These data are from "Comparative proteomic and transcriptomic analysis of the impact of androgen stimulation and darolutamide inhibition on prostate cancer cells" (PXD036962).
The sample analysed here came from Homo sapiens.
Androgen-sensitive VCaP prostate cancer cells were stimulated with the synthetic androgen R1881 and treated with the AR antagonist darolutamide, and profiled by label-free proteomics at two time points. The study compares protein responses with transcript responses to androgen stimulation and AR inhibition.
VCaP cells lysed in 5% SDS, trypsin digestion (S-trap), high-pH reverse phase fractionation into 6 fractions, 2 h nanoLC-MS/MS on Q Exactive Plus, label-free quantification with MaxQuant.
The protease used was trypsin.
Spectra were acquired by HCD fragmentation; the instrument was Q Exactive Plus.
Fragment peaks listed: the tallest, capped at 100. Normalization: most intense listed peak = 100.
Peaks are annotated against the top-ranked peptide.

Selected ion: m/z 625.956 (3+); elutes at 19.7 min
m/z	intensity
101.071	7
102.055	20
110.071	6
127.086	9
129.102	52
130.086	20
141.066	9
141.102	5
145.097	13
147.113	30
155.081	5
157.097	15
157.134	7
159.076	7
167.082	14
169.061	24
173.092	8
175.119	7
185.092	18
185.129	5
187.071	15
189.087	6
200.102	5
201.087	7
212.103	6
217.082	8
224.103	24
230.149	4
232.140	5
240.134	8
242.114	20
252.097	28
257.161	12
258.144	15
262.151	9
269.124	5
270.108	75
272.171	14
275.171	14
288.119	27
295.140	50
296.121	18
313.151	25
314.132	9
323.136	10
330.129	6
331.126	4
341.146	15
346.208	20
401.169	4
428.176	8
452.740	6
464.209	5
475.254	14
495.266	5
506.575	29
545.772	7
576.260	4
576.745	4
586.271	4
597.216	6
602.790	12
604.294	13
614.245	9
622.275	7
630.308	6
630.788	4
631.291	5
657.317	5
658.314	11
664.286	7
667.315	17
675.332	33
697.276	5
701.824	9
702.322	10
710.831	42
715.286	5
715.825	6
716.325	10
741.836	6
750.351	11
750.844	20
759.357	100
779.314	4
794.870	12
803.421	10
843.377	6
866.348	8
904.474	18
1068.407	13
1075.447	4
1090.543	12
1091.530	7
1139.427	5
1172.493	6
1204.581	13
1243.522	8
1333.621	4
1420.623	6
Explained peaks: 147.113 (y1), 275.171 (y2), 346.208 (y3), 475.254 (y4), 604.294 (y5), 675.332 (y6), 803.421 (y7), 904.474 (y8), 452.740 (y8^2), 1090.543 (y10), 545.772 (y10^2), 1204.581 (y11), 602.790 (y11^2), 1333.621 (y12), 667.315 (y12^2), 710.831 (y13^2), 759.357 (y14^2), 794.870 (y15^2), 187.071 (b2), 288.119 (b3), 129.102 (y1-H2O), 130.086 (y1-NH3), 257.161 (y2-H2O), 258.144 (y2-NH3), 657.317 (y6-H2O), 701.824 (y13-H2O^2), 702.322 (y13-NH3^2), 750.351 (y14-H2O^2), 750.844 (y14-NH3^2), 169.061 (b2-H2O), 270.108 (b3-H2O), 341.146 (b4-H2O), 102.055 (a1), 159.076 (a2), 145.097 (TA-CO internal), 155.081 (TA-H2O internal), 157.097 (PS-CO internal), 167.082 (PS-H2O internal), 173.092 (TA internal), 185.092 (PS internal), 189.087 (SE-CO internal), 200.102 (AQ internal), 201.087 (AE internal), 217.082 (SE internal), 230.149 (TK internal), 314.132 (PSE internal), 330.129 (AEE internal), 331.126 (SEN internal), 401.169 (AEEA internal), 428.176 (PSEN internal), 614.245 (PSENGE internal), 101.071 (immonium Q)
Candidate peptides:
1) EGTAPSENGETKAEEAQK (99%)
Mods: none; Chemical formula: C75H122N22O34; Share of listed intensity explained: 65%; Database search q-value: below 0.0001; Protein match: High mobility group nucleosome-binding domain-containing protein 3 (HMGN3, Q15651); Residues: 73-90; Species: Homo sapiens; Order not shown by the fragments: E1-G2, G9-E10
Probable second peptide in the scan: LASDSDAESDSR (2+), giving 175.119 (y1), 185.129 (b2), 262.151 (y2), 464.209 (y4), 664.286 (y6), 779.314 (y7), 866.348 (y8), 1068.407 (y10)